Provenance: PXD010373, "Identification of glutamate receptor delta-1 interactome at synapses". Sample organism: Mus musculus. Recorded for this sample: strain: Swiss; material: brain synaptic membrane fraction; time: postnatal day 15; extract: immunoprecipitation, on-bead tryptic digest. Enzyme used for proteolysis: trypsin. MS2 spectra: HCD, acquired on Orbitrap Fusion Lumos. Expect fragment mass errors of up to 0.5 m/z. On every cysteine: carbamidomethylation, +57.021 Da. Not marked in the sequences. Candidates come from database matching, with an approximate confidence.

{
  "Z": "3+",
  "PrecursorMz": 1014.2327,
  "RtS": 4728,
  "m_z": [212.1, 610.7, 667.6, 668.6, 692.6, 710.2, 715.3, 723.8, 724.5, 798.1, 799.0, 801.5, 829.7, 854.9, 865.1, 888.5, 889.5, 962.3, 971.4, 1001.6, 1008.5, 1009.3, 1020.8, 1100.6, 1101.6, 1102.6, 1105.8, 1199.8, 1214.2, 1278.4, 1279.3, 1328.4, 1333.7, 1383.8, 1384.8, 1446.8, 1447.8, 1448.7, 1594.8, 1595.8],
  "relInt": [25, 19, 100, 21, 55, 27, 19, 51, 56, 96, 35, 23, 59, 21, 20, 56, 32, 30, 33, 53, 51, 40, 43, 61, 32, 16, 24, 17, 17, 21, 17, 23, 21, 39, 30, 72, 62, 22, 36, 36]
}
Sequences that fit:
  LPLQRLPSQGNELPNPSVVLSTNSPAALK, strong
Calculated monoisotopic mass: 3039.6717 Da
Intensity explained: 69%
Bonds covered: 8 of 28
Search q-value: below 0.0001
Order taken from the database: L1-E12, P14-N15, P16-S17, T22-K29
Fragment annotation: 667.6 [b12^2] | 692.6 [y14^2] | 723.8 [b13^2] | 798.1 [y16^2] | 801.5 [y8] | 829.7 [b15^2] | 854.9 [y17^2] | 888.5 [y9] | 889.5 [y9 iso1] | 962.3 [b18-18^2] | 971.4 [b18^2] | 1001.6 [y10] | 1008.5 [p-18^3] | 1020.8 [b19^2] | 1100.6 [y11] | 1101.6 [y11 iso1] | 1199.8 [y12] | 1333.7 [b12] | 1383.8 [y14] | 1384.8 [y14 iso1] | 1446.8 [b13] | 1594.8 [y16] | 1595.8 [y16 iso1]